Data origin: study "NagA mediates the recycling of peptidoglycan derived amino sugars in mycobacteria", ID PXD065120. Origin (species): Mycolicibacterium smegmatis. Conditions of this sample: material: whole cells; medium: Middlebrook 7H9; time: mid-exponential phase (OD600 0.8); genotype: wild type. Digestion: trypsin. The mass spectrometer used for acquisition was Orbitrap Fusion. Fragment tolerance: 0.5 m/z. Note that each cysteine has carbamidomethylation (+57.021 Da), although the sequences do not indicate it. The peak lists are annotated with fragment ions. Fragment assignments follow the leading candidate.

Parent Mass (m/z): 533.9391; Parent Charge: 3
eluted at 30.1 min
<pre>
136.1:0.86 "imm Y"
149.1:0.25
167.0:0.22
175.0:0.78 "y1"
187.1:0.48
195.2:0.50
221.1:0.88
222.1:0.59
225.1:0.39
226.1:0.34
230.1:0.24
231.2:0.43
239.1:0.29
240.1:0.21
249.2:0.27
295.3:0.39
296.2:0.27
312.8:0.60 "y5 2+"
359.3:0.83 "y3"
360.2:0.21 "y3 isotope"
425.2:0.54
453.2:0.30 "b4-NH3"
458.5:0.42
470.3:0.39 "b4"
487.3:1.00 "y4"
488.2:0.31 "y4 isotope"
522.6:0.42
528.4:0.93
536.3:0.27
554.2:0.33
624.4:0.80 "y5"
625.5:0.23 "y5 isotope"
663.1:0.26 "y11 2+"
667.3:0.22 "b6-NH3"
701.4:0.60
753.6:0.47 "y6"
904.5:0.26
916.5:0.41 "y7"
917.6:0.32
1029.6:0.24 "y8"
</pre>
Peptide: QFGHTLYEHQALR
Chance of being right: 99%
Not ruled out: -
Modifications: none | Chemical formula: C72H106N22O20 | Matched intensity: 45% | Protein: Acyl-[acyl-carrier-protein] dehydrogenase MbtN (mbtN, I7FZF6) | Position in protein: 273-285 | Precursor neutral mass: 1598.795 Da | Residues whose order the peaks leave open: Q1-F2, G3-H4, A11-L12